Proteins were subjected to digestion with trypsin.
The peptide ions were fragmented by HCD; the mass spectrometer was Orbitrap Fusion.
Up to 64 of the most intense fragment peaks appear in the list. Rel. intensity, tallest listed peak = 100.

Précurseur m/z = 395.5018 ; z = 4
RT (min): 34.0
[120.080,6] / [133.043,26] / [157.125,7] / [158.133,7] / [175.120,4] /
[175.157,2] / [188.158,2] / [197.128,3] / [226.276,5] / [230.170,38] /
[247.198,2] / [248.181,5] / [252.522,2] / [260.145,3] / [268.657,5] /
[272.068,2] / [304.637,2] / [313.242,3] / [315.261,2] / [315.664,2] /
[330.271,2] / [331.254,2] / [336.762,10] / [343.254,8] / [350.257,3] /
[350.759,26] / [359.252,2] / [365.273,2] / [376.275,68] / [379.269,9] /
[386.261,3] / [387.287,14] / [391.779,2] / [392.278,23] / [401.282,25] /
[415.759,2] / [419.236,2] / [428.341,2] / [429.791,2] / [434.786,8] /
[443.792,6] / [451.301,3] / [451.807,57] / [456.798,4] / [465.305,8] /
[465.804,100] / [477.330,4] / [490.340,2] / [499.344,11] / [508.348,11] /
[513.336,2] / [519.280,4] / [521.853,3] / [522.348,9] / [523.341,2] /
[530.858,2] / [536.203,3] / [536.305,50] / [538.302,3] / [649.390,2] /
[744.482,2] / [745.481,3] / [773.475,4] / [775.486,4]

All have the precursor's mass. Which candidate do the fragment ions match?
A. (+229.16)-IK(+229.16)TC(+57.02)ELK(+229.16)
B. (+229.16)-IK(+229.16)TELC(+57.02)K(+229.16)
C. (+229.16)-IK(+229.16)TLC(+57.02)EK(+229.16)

B

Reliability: very high
Fragment assignments: 376.28 y1, 536.31 y2, 268.66 y2²⁺, 649.39 y3, 343.25 b1, 350.76 b2²⁺, 401.28 b3²⁺, 465.80 b4²⁺, 522.35 b5²⁺, 359.25 y1-NH3, 519.28 y2-NH3, 260.15 y2-NH3²⁺, 392.28 b3-H2O²⁺, 456.80 b4-H2O²⁺, 513.34 b5-H2O²⁺, 315.26 a1, 133.04 immonium C(cam), 230.17 intact tag